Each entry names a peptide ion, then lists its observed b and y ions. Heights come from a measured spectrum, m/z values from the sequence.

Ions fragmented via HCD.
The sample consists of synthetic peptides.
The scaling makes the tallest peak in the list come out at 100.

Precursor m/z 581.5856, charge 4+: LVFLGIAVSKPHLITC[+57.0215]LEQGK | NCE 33
> [147.113:29] "y1"
> [204.134:14] "y2"
> [213.160:68] "b2"
> [332.193:14] "y3"
> [360.228:11] "b3"
> [574.320:15] "y5"
> [617.677:15] "y17^3"
> [648.342:28] "y11^2"
> [655.371:23] "y18^3"
> [712.390:15] "y12^2"
> [734.350:12] "y6"
> [755.906:33] "y13^2"
> [805.440:48] "y14^2"
> [835.398:32] "y7"
> [840.959:100] "y15^2"
> [926.011:92] "y17^2"
> [948.482:20] "y8"
> [982.554:12] "y18^2"
> [1295.678:40] "y11"

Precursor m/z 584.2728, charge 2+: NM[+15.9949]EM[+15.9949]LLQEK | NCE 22
> [147.113:18] "y1"
> [262.086:75] "b2"
> [276.155:42] "y2"
> [391.128:15] "b3"
> [404.214:56] "y3"
> [453.734:3] "y7^2"
> [517.298:37] "y4"
> [527.251:45] "y8^2"
> [538.164:18] "b4"
> [630.382:29] "y5"
> [651.248:20] "b5"
> [764.332:25] "b6"
> [777.417:35] "y6"
> [892.390:17] "b7"
> [906.460:100] "y7"
> [1021.433:11] "b8"
> [1053.495:2] "y8"

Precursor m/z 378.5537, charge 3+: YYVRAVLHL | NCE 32
> [132.102:21] "y1"
> [269.161:100] "y2"
> [291.655:2] "b4^2"
> [327.134:3] "b2"
> [354.729:8] "y6^2"
> [382.245:12] "y3"
> [404.264:45] "y7^2"
> [481.313:5] "y4"
> [485.795:45] "y8^2"
> [552.350:5] "y5"
> [653.341:4] "b5"
> [708.452:3] "y6"
> [752.409:8] "b6"
> [865.493:6] "b7"

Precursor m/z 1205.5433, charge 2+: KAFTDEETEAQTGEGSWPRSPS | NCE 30
> [290.135:8] "y3"
> [347.208:15] "b3"
> [446.236:9] "y4"
> [448.255:13] "b4"
> [543.289:100] "y5"
> [563.282:39] "b5"
> [692.325:15] "b6"
> [729.368:27] "y6"
> [816.400:10] "y7"
> [821.368:30] "b7"
> [873.421:46] "y8"
> [922.415:17] "b8"
> [1051.458:31] "b9"
> [1059.485:37] "y10"
> [1060.980:17] "b19^2"
> [1104.496:18] "b20^2"
> [1122.495:26] "b10"
> [1160.533:43] "y11"
> [1250.554:14] "b11"
> [1288.592:19] "y12"
> [1359.629:31] "y13"

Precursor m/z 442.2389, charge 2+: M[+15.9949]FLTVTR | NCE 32
> [175.119:37] "y1"
> [276.167:14] "y2"
> [295.111:18] "b2"
> [375.235:23] "y3"
> [408.195:13] "b3"
> [476.283:100] "y4"
> [589.367:92] "y5"
> [736.435:28] "y6"

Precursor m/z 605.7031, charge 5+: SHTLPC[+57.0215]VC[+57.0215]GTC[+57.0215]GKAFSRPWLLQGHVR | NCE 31
> [175.119:8] "y1"
> [225.098:33] "b2"
> [268.645:2] "b5^2"
> [274.187:2] "y2"
> [298.667:1] "y5^2"
> [326.146:16] "b3"
> [348.660:7] "b6^2"
> [398.195:2] "b7^2"
> [411.246:5] "y3"
> [439.230:33] "b4"
> [468.268:12] "y4"
> [536.283:8] "b5"
> [553.317:9] "y9^2"
> [584.665:2] "y15^3"
> [596.326:11] "y5"
> [638.009:14] "y16^3"
> [671.692:9] "y17^3"
> [674.883:3] "y11^2"
> [690.699:48] "y18^3"
> [696.313:29] "b6"
> [709.410:2] "y6"
> [744.042:100] "y19^3"
> [748.418:9] "y12^2"
> [772.699:3] "b20^3"
> [777.065:29] "y20^3"
> [783.936:20] "y13^2"
> [795.382:8] "b7"
> [830.409:12] "y21^3"
> [847.984:4] "y14^2"
> [862.759:14] "y22^3"
> [876.494:11] "y15^2"
> [956.510:6] "y16^2"
> [1035.544:7] "y18^2"

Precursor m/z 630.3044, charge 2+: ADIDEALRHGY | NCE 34
> [182.081:10] "y1"
> [187.071:41] "b2"
> [239.103:15] "y2"
> [300.155:12] "b3"
> [323.177:1] "y5^2"
> [358.696:5] "y6^2"
> [376.162:40] "y3"
> [415.182:17] "b4"
> [423.217:16] "y7^2"
> [442.727:1] "b8^2"
> [480.730:27] "y8^2"
> [511.257:6] "b9^2"
> [532.263:38] "y4"
> [537.272:40] "y9^2"
> [539.767:11] "b10^2"
> [544.225:7] "b5"
> [594.786:14] "y10^2"
> [615.262:5] "b6"
> [645.347:39] "y5"
> [716.384:62] "y6"
> [728.346:1] "b7"
> [845.426:60] "y7"
> [884.447:18] "b8"
> [960.453:100] "y8"
> [1021.506:3] "b9"
> [1073.537:13] "y9"
> [1078.528:1] "b10"
> [1188.564:4] "y10"

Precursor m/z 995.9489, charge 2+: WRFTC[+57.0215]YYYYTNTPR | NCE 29
> [175.119:27] "y1"
> [272.172:32] "y2"
> [343.188:80] "b2"
> [373.219:22] "y3"
> [588.310:21] "y5"
> [751.373:60] "y6"
> [914.437:82] "y7"
> [1077.500:75] "y8"
> [1240.563:100] "y9"
> [1403.588:23] "b9"
> [1501.642:24] "y11"
> [1504.635:20] "b10"
> [1648.710:69] "y12"

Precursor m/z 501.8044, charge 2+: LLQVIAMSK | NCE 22
> [147.113:3] "y1"
> [227.175:52] "b2"
> [234.145:5] "y2"
> [275.157:1] "y5^2"
> [355.234:25] "b3"
> [365.185:6] "y3"
> [388.720:30] "y7^2"
> [436.222:15] "y4"
> [445.262:9] "y8^2"
> [454.302:8] "b4"
> [549.307:21] "y5"
> [567.386:3] "b5"
> [638.424:3] "b6"
> [648.375:45] "y6"
> [769.464:1] "b7"
> [776.433:100] "y7"
> [889.518:11] "y8"

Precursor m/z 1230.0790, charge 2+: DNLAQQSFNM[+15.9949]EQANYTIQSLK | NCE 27
> [147.113:14] "y1"
> [230.077:65] "b2"
> [260.197:15] "y2"
> [343.161:99] "b3"
> [347.229:73] "y3"
> [414.198:72] "b4"
> [475.287:100] "y4"
> [542.257:34] "b5"
> [588.372:44] "y5"
> [670.315:36] "b6"
> [689.419:76] "y6"
> [757.348:23] "b7"
> [778.375:3] "y13^2"
> [852.483:39] "y7"
> [895.425:2] "y15^2"
> [904.416:7] "b8"
> [959.454:11] "y16^2"
> [966.525:46] "y8"
> [1018.459:9] "b9"
> [1023.483:14] "y17^2"
> [1037.563:53] "y9"
> [1059.002:5] "y18^2"
> [1115.544:3] "y19^2"
> [1165.621:29] "y10"
> [1294.664:27] "y11"
> [1422.595:4] "b12"
> [1441.699:22] "y12"
> [1493.633:6] "b13"
> [1555.742:35] "y13"
> [1702.811:18] "y14"
> [1770.739:3] "b15"
> [1789.843:26] "y15"

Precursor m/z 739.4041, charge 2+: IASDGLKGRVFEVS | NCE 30
> [106.050:4] "y1"
> [185.128:41] "b2"
> [205.118:14] "y2"
> [272.160:9] "b3"
> [334.161:1] "y3"
> [343.198:5] "b7^2"
> [387.187:13] "b4"
> [444.209:18] "b5"
> [449.759:5] "b9^2"
> [461.261:4] "y8^2"
> [481.229:3] "y4"
> [499.293:5] "b10^2"
> [517.803:2] "y9^2"
> [546.314:29] "y10^2"
> [557.293:8] "b6"
> [572.827:14] "b11^2"
> [603.828:14] "y11^2"
> [637.349:100] "b12^2"
> [647.344:73] "y12^2"
> [682.862:66] "y13^2"
> [685.388:4] "b7"
> [686.883:76] "b13^2"
> [736.399:4] "y6"
> [793.420:52] "y7"
> [898.510:5] "b9"
> [921.515:41] "y8"
> [997.579:5] "b10"
> [1034.599:7] "y9"
> [1091.621:25] "y10"
> [1144.647:5] "b11"
> [1206.648:8] "y11"
> [1273.690:9] "b12"
> [1293.680:23] "y12"
> [1364.717:6] "y13"

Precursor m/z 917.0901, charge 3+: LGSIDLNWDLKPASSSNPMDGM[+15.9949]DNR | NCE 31
> [171.113:49] "b2"
> [175.119:14] "y1"
> [258.145:93] "b3"
> [289.162:98] "y2"
> [371.229:8] "b4"
> [404.189:9] "y3"
> [476.187:80] "y8^2"
> [486.256:52] "b5"
> [533.208:5] "y9^2"
> [551.224:2] "y4"
> [599.340:11] "b6"
> [608.246:91] "y5"
> [713.383:10] "b7"
> [723.273:48] "y6"
> [747.801:24] "y14^2"
> [799.415:2] "b15^2"
> [811.849:18] "y15^2"
> [854.313:19] "y7"
> [868.391:13] "y16^2"
> [899.462:10] "b8"
> [925.904:7] "y17^2"
> [951.366:100] "y8"
> [1014.489:11] "b9"
> [1018.944:9] "y18^2"
> [1065.409:10] "y9"
> [1075.965:10] "y19^2"
> [1127.573:5] "b10"
> [1132.507:4] "y20^2"
> [1152.441:9] "y10"
> [1190.021:10] "y21^2"
> [1326.505:8] "y12"
> [1397.542:3] "y13"
> [1494.595:42] "y14"

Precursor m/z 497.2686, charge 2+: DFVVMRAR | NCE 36
> [175.119:45] "y1"
> [246.156:6] "y2"
> [263.103:70] "b2"
> [316.687:13] "y5^2"
> [362.171:17] "b3"
> [366.221:26] "y6^2"
> [439.755:100] "y7^2"
> [533.298:17] "y4"
> [632.366:27] "y5"
> [731.435:8] "y6"
> [748.381:6] "b6"

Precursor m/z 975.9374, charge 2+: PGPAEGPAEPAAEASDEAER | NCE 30
> [155.081:10] "b2"
> [175.119:7] "y1"
> [252.134:9] "b3"
> [323.171:21] "b4"
> [375.199:6] "y3"
> [452.214:32] "b5"
> [504.241:18] "y4"
> [509.235:12] "b6"
> [677.325:7] "b8"
> [706.300:4] "y6"
> [750.334:4] "y15^2"
> [777.337:10] "y7"
> [806.368:33] "b9"
> [814.855:3] "y16^2"
> [898.900:35] "y18^2"
> [906.380:9] "y8"
> [927.411:13] "y19^2"
> [974.458:4] "b11"
> [1145.507:100] "y11"
> [1274.550:11] "y12"
> [1345.587:4] "y13"
> [1442.639:42] "y14"
> [1499.661:55] "y15"
> [1628.703:14] "y16"